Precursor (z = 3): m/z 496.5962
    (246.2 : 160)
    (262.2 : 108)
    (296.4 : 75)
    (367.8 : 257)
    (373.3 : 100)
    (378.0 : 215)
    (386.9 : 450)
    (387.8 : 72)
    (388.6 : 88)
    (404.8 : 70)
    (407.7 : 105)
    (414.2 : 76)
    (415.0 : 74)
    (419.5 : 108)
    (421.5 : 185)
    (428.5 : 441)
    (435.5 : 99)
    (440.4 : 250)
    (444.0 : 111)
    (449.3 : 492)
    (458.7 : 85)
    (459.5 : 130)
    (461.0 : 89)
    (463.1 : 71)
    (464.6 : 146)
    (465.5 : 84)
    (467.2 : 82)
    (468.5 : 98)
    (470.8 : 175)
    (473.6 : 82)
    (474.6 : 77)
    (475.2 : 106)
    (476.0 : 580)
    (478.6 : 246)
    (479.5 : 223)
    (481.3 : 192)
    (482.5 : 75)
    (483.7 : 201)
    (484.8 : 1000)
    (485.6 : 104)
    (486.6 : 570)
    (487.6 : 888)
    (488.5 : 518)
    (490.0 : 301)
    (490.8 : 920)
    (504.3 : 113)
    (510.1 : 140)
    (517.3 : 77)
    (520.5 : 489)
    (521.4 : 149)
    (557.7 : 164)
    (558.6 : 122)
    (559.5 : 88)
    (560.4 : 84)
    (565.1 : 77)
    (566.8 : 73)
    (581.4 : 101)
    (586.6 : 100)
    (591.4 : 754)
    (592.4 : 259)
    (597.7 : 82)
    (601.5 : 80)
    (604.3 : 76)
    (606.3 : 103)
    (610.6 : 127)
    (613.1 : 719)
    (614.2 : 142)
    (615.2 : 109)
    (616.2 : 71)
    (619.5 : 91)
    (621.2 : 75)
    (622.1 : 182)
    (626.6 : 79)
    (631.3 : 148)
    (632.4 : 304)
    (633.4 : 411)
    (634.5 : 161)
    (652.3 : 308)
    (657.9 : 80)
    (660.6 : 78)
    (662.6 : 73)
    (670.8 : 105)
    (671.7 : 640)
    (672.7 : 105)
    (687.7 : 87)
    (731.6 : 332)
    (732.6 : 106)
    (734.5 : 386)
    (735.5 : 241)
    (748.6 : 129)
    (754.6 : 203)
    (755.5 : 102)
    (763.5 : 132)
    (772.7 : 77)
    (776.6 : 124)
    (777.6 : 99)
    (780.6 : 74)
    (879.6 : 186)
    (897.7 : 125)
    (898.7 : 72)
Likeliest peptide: HLIGVAYTEEEVK
Confidence in the match: high, 99%
Chemical formula: C67H106N16O22
Matched intensity: 40%
Backbone bonds with an ion: 10 of 12
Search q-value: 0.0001
Order not shown by the fragments: H1-L2, I3-G4
Assigned peaks: y2 at 246.2, y4 at 504.3, y5 at 633.4, y6 at 734.5, y6^2 at 367.8, y7^2 at 449.3, y8^2 at 484.8, y11^2 at 619.5, b4 at 421.5, b5 at 520.5, b6 at 591.4, b6^2 at 296.4, b7 at 754.6, b7^2 at 378.0, b8^2 at 428.5, b10^2 at 557.7, b11^2 at 622.1, b12^2 at 671.7, b12-18^2 at 662.6, p-18^3 at 490.8, b5 isotope at 521.4, b6 isotope at 592.4, y5 isotope at 634.5, y6 isotope at 735.5, b7 isotope at 755.5

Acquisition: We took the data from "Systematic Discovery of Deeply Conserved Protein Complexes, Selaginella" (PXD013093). The origin of the sample is Selaginella moellendorffii. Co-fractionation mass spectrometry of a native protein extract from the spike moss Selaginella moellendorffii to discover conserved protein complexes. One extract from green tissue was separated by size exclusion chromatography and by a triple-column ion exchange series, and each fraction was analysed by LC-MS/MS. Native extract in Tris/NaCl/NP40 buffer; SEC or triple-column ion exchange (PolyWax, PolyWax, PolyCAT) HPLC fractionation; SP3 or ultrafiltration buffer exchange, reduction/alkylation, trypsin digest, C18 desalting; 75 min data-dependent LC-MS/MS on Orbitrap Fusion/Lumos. Sample details: run type: fraction series; material: green tissue; extract: native protein extract, size exclusion chromatography; fraction: SEC fraction 20. The protein sample was treated with trypsin for digestion. MS/MS acquired on Orbitrap Fusion Lumos. Fragment m/z values are accurate only to about 0.5.